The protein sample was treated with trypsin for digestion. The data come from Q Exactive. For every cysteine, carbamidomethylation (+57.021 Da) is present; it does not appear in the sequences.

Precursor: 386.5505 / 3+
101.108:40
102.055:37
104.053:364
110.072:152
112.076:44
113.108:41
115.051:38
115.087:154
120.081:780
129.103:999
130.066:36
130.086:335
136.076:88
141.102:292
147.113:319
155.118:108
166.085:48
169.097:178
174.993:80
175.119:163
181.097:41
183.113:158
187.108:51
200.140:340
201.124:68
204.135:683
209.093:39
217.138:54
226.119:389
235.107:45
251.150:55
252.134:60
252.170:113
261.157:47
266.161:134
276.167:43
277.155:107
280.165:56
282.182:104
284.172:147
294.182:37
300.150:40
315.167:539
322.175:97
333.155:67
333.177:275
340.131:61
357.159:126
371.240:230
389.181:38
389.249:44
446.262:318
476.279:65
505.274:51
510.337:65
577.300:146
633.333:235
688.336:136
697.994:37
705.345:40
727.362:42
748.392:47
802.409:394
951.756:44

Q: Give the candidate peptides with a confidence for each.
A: NIKPQMLEGK, 99%

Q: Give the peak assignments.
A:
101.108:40 immonium K
102.055:37 immonium E
104.053:364 immonium M
110.072:152 unknown
112.076:44 unknown
113.108:41 unknown
115.051:38 unknown
115.087:154 unknown
120.081:780 unknown
129.103:999 y1-H2O+
130.066:36 unknown
130.086:335 y1-NH3+
136.076:88 unknown
141.102:292 unknown
147.113:319 y1+
155.118:108 unknown
166.085:48 unknown
169.097:178 unknown
174.993:80 unknown
175.119:163 unknown
181.097:41 unknown
183.113:158 unknown
187.108:51 y2-NH3+
200.140:340 a2+
201.124:68 unknown
204.135:683 y2+
209.093:39 unknown
217.138:54 unknown
226.119:389 unknown
235.107:45 unknown
251.150:55 unknown
252.134:60 unknown
252.170:113 unknown
261.157:47 unknown
266.161:134 unknown
276.167:43 unknown
277.155:107 unknown
280.165:56 unknown
282.182:104 unknown
284.172:147 unknown
294.182:37 unknown
300.150:40 unknown
315.167:539 y3-H2O+
322.175:97 unknown
333.155:67 unknown
333.177:275 y3+
340.131:61 unknown
357.159:126 internal PQM
371.240:230 unknown
389.181:38 unknown
389.249:44 unknown
446.262:318 y4+
476.279:65 unknown
505.274:51 unknown
510.337:65 unknown
577.300:146 y5+
633.333:235 unknown
688.336:136 y6-NH3+
697.994:37 unknown
705.345:40 unknown
727.362:42 unknown
748.392:47 unknown
802.409:394 y7+
951.756:44 unknown

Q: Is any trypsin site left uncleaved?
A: No missed cleavages.

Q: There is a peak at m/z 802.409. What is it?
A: m/z 802.409 is due to y7+, that is, the last 7 residues (PQMLEGK), charge 1+.

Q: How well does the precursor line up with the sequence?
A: Using the theoretical m/z of 386.5498, one obtains an error of +1.9 ppm.